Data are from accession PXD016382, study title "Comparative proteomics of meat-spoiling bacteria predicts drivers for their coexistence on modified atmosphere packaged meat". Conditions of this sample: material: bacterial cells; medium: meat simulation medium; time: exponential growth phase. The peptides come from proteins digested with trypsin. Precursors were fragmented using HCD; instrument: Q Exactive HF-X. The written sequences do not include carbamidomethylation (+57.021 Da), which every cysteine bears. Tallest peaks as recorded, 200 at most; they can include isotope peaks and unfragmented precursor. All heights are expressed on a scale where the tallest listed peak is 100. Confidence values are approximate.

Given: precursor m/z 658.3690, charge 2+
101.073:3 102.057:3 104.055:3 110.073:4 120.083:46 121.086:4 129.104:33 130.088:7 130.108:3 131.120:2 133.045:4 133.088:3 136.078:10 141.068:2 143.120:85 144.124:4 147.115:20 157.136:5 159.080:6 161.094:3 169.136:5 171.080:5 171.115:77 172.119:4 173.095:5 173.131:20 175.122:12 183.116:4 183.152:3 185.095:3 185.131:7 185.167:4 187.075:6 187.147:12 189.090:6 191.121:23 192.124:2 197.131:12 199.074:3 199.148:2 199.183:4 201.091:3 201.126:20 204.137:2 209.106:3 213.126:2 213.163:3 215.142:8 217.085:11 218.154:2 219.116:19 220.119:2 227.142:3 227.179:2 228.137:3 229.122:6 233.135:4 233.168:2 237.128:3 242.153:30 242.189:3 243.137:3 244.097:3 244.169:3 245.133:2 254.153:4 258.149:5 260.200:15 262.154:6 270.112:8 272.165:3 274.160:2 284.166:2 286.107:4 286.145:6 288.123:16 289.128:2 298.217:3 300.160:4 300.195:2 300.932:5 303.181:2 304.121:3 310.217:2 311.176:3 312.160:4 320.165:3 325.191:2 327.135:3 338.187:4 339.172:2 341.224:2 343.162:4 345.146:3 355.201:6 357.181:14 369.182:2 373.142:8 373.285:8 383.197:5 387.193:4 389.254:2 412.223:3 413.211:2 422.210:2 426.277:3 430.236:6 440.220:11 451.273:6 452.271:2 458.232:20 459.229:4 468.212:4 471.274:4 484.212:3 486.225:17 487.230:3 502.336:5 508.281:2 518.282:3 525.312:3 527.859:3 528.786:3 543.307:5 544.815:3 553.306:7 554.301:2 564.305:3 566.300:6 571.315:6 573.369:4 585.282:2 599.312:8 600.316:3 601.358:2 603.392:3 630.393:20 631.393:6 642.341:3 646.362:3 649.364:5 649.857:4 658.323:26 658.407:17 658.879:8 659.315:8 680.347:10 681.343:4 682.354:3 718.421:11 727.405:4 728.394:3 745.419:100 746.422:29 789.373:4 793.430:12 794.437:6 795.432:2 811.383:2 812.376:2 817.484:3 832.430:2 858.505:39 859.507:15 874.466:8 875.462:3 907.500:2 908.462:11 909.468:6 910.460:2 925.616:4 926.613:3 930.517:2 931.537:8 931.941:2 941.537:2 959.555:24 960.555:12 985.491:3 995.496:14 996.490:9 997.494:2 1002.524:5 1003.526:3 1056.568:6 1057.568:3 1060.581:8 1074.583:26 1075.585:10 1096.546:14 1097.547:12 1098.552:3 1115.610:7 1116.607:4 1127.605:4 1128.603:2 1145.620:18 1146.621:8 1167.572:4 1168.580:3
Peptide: GLADTIN[+0.9840]GAEIIK
Confidence: 99%
Modified residues: deamidation on N7 | Chemical formula: C57H98N14O21 | Theoretical neutral mass: 1314.7031 Da | Error: +15.5 ppm | Intensity explained: 57% | Bond coverage: 11 of 12 | From protein: Pyrrolidone-carboxylate peptidase (pcp, A0AAW8RAI6) | Location: 25-37 | Organism: Carnobacterium divergens | Stretches of unproven order: G1-L2
Explained peaks: immonium E 102.057; y1-H2O 129.104; y1-NH3 130.088; y1-H2O 13C 130.108; a2 143.120; a2 13C 144.124; y1 147.115; internal LA-CO 157.136; internal AD-CO 159.080; b2 171.115; b2 13C 172.119; internal AE-CO 173.095; internal LA 185.131; internal AD 187.075; internal TI-CO 187.147; internal DT-CO 189.090; internal TI-H2O 197.131; internal DT-H2O 199.074; internal II-CO 199.183; internal AE 201.091; internal IN[+0.9840]-CO 201.126; internal TI 215.142; internal DT 217.085; internal II 227.179; internal IN[+0.9840] 229.122; b3 242.153; y2-H2O 242.189; internal EI 243.137; internal N[+0.9840]GA 244.097; y2 260.200; internal ADT-H2O 270.112; internal IN[+0.9840]G 286.145; internal ADT 288.123; internal ADT 13C 289.128; internal LAD 300.160; b4-H2O 339.172; b4 357.181; internal N[+0.9840]GAE 373.142; y3 373.285; internal TIN[+0.9840]G 387.193; a5 430.236; b5-H2O 440.220; b5 458.232; y9-H2O^2+ 471.274; y4 502.336; y10-H2O^2+ 528.786; b6-H2O 553.306; y11-H2O^2+ 564.305; b6 571.315; y5 573.369; y6 630.393; y6 13C 631.393; precursor-H2O^2+ 649.364; precursor-NH3^2+ 649.857; y7-H2O 727.405; y7-NH3 728.394; y7 745.419; y7 13C 746.422; y8 858.505; y8 13C 859.507; y9-H2O 941.537; y9 959.555; y9 13C 960.555; y10-H2O 1056.568; y10-H2O 13C 1057.568; y10 1074.583; y10 13C 1075.585; y11-H2O 1127.605; y11-H2O 13C 1128.603; y11 1145.620; y11 13C 1146.621